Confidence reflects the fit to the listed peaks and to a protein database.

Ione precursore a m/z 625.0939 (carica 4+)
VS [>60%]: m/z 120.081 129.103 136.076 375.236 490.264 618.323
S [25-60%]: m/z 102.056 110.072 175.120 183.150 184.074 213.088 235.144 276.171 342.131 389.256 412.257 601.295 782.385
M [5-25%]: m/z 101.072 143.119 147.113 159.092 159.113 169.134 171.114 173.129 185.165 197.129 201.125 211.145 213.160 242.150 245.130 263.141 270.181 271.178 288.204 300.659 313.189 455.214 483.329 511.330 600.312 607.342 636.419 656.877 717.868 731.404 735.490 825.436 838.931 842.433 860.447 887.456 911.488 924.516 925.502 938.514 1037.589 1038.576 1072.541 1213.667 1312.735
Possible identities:
  FKLPEKDLELVLPDELQDSLR (98%)
Chemical formula: C113H185N27O36 | Calculated mass: 2496.3476 Da | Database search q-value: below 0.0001 | From protein: Ribosome biogenesis protein NOP53 (NCU05233, Q7S8H5) | Species: Neurospora crassa | Measured neutral mass: 2496.346 Da | Stretches of unproven order: F1-K2, P4-L10, P13-D14
Peak assignments:
120.08: Imm-F
618.32: y(5)
490.26: y(4)
375.24: y(3)
175.12: y(1)
213.09: internal-PD
342.13: internal-PDE
235.14: b(4)-NH3²⁺
276.17: b(2)
601.30: y(5)-NH3
389.26: b(3)
102.06: Imm-E
183.15: internal-LP-CO
731.40: y(6)
185.17: internal-LV-CO
1072.54: y(9)
201.13: internal-SL
101.07: Imm-Q
173.13: internal-SL-CO
211.15: internal-LP
213.16: internal-LV
600.31: y(5)-H2O
842.43: y(7)-H2O
656.88: b(11)²⁺
242.15: internal-LQ
1213.67: b(10)
455.21: internal-LPDE
607.34: b(10)²⁺
288.20: y(2)
271.18: y(2)-NH3
1312.74: b(11)
300.66: y(5)-H2O²⁺
860.45: y(7)

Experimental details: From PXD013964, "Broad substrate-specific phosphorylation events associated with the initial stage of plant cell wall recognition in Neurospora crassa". Sample source (organism): Neurospora crassa. Protease: trypsin. Spectra from Q Exactive.